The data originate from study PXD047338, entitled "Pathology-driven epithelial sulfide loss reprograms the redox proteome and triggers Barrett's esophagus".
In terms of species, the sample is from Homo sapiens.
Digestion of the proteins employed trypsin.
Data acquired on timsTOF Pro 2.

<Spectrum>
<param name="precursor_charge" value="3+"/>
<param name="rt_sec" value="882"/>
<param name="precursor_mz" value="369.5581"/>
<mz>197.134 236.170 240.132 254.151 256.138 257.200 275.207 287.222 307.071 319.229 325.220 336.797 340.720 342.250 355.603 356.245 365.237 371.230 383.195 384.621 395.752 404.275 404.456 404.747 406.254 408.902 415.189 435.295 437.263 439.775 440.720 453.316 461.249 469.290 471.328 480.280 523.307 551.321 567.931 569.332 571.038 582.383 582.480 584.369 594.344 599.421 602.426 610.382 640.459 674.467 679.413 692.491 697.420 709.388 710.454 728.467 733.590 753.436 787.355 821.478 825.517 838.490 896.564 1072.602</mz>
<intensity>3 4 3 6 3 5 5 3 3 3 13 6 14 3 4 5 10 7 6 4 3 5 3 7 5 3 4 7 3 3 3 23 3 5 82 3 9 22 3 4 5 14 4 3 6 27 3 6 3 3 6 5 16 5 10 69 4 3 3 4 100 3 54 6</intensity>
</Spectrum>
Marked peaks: y4(2+) (236.170), a3 (254.151), y2 (275.207), int(KPV) (325.220), y7-NH3(2+) (404.747), y8-H2O(2+) (439.775), y4-H2O (453.316), y4 (471.328), int(PEKPV) (551.321), y5 (599.421), int(PEKPVK) (679.413), y6-H2O (710.454), y6 (728.467), y7 (825.517), y8 (896.564)
Sequence: [Gln->pyro-Glu]-QVAPEKPVKK 0.99
Mods: cyclisation to pyroglutamate on the N-terminus
Monoisotopic mass: 1105.6495 Da
Intensity explained: 64%
Bonds covered: 6 of 9
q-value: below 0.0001
Protein: Activated RNA polymerase II transcriptional coactivator p15 (SUB1, P53999)
Location: 30-39
Measured neutral mass: 1105.652 Da
Order taken from the database: Q1-V2, P7-V8